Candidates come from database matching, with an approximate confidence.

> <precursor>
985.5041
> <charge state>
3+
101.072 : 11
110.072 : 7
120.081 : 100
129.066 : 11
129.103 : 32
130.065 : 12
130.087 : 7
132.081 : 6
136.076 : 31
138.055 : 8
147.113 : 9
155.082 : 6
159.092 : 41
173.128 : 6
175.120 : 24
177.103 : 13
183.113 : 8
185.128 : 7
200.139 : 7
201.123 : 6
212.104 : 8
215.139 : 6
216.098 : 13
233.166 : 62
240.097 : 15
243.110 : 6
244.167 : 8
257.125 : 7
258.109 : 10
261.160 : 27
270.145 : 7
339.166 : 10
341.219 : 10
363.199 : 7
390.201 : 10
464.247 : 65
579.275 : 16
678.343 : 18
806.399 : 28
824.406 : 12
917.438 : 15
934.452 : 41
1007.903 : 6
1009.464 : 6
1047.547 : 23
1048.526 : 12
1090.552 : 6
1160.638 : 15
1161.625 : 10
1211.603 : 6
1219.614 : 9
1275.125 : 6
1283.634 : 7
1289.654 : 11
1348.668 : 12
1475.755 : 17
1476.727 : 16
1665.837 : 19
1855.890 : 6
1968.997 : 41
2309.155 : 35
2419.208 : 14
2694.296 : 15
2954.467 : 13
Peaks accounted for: none made
Best match: unknown
Precursor neutral mass: 2953.490 Da

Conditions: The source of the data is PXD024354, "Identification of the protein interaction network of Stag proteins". Sample source (organism): Homo sapiens. Conditions of this sample: strain: HCT116 RAD21-mAID-mClover OsTIR1; material: chromatin-bound protein immunoprecipitate. Protein digestion was performed with trypsin. Acquisition was done on Q Exactive. Peaks come from MaxQuant's processed lists, in which most multiply charged fragments are given as 1+.